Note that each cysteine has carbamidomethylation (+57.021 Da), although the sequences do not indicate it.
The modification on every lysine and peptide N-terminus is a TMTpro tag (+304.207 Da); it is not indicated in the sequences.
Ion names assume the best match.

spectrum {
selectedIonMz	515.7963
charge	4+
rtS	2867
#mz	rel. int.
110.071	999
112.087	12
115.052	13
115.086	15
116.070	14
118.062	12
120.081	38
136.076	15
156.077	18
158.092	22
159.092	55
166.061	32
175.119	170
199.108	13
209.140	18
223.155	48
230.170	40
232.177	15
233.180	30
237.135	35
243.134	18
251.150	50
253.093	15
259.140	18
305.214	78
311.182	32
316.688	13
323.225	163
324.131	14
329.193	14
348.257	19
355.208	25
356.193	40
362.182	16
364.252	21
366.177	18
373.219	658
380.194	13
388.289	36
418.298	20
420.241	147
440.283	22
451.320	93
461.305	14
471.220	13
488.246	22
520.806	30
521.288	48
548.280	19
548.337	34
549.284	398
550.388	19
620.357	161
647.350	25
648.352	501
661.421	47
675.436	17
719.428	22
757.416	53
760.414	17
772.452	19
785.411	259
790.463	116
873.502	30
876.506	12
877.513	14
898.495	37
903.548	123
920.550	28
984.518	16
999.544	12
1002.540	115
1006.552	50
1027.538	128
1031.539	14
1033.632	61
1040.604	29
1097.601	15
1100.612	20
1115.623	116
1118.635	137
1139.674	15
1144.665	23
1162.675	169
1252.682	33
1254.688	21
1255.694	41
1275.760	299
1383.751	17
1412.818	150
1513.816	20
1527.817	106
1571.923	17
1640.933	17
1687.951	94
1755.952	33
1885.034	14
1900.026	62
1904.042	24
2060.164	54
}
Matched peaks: immonium H 110.071; immonium R-NH3 112.087; y1-NH3 158.092; y1 175.119; int PT 199.108; int VH-CO 209.140; int HL-CO 223.155; int VH 237.135; int LE 243.134; int HL 251.150; y2-NH3 259.140; intact tag 305.214; y3-H2O 355.208; y3-NH3 356.193; int HLE-H2O 362.182; int EVH 366.177; y3 373.219; int HLE 380.194; b1 420.241; y4-NH3 471.220; y4 488.246; a2 521.288; int KD 548.337; b2 549.284; a3 620.357; b3 648.352; int IKD 661.421; int EIK 675.436; a4 757.416; b4 785.411; int EIKD 790.463; b5 898.495; y5 920.550; a6 999.544; b6 1027.538; y6 1033.632; y7-H2O 1144.665; y7 1162.675; y8 1275.760; y9 1412.818; y11 1640.933; b9 1687.951; precursor 2060.164
Ranked matches:
* N(+0.98)EVHLEIKDPTR: firm, 99%
Modifications: deamidation on N1
Mass error: +0.1 ppm
Intensity explained: 72%
Bond coverage: 10 of 11
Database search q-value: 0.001
Precursor neutral mass: 2059.156 Da

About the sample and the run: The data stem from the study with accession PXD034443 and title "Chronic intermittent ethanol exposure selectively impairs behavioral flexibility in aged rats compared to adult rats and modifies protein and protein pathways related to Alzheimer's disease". The biological material was derived from Rattus norvegicus. Young adult (8 weeks) and aged (70 weeks) rats received ethanol or water by gavage every other day ten times, then were tested for spatial memory and behavioral flexibility. Hippocampal proteomes and phosphoproteomes were compared between ethanol- and water-treated rats within each age group using TMTpro multiplexing, with one plex per age group fractionated into many runs. The sample: material: hippocampus; time: aged (70 weeks old at start); tmt mix: ethanol gavage and water gavage rats; fraction: 20. Proteolysis: trypsin. The data come from Q Exactive HF.